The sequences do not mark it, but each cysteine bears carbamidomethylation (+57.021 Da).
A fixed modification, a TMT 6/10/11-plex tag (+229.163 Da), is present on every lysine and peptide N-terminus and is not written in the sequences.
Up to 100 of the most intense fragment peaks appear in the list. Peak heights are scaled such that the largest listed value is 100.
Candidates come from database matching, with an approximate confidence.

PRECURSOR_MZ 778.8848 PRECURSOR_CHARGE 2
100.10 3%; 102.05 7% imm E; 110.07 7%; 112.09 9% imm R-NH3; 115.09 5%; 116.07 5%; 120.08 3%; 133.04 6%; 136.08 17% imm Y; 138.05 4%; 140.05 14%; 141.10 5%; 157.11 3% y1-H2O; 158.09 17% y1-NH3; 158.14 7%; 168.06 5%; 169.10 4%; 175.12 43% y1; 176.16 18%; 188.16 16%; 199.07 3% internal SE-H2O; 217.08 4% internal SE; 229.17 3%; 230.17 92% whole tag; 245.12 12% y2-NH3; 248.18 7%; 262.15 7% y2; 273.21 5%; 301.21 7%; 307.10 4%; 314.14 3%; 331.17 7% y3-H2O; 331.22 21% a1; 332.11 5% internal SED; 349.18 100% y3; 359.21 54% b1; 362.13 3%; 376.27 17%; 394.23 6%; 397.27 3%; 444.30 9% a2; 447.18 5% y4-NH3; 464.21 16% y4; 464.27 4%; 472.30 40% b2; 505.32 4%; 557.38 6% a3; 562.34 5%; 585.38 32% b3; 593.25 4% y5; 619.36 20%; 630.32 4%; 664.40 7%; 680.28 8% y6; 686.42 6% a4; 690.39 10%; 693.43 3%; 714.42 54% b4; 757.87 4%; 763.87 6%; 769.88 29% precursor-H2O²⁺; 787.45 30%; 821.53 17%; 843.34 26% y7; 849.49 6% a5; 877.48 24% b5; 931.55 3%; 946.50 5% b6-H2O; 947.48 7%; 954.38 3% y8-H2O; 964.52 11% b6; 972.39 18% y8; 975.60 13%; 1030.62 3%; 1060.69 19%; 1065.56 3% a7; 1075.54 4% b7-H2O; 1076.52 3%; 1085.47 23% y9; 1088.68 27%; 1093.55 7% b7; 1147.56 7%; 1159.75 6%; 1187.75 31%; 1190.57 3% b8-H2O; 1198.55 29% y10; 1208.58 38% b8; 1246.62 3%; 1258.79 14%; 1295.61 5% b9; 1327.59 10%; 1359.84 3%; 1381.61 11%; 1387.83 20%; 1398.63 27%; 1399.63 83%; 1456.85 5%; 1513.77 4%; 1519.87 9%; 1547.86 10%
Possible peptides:
1. ELLEYSEDSSR: 99%
Modifications: only the fixed ones
Formula: C63[13C]4H106N15[15N]O26
Calculated monoisotopic mass: 1555.7569 Da
Intensity explained: 58%
Protein: Ion transport domain-containing protein (NEMVEDRAFT_v1g244083, A7SB70)
Location: 669-679
Measured neutral mass: 1555.755 Da
Order not fixed by the main ion series: none

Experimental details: The biological source of the sample is Nematostella vectensis. Sample conditions: material: decellularized mesoglea (extracellular matrix). Proteolysis: trypsin. Instrument | Q Exactive.